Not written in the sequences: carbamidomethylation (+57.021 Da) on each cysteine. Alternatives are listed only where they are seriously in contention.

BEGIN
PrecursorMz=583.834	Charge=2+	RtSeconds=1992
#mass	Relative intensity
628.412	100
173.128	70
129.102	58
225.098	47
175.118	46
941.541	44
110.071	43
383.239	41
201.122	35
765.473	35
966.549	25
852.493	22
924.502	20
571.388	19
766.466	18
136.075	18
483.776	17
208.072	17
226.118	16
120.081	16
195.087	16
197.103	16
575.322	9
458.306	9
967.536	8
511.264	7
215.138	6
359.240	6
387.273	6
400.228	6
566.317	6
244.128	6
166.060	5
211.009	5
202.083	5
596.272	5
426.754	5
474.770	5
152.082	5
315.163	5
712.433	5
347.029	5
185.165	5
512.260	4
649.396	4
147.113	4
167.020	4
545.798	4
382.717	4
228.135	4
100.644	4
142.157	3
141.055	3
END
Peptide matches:
- SLNSHGIVAIR (confidence 99%)
Formula: C50H87N17O15 | Calculated mass: 1165.6568 Da | Cleavages seen: 8 of 10 | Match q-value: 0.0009 | Observed mass: 1165.653 Da | Residues whose order the peaks leave open: S1-L2, A9-I10
Fragment annotation: Imm-H at 110.071; a2 at 173.128; y1 at 175.118; internal HG at 195.087; internal SH-CO at 197.103; b2 at 201.122; internal NS at 202.083; internal SH at 225.098; internal LN at 228.135; b3 at 315.163; y3 at 359.240; y7++ at 383.239; y8++ at 426.754; y4 at 458.306; y9-H2O++ at 474.770; y9++ at 483.776; y5 at 571.388; precursor-NH3++ at 575.322; b6 at 596.272; y6 at 628.412; y7 at 765.473; y8 at 852.493; y9 at 966.549

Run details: The protein sample was treated with trypsin for digestion. Instrument: Q Exactive.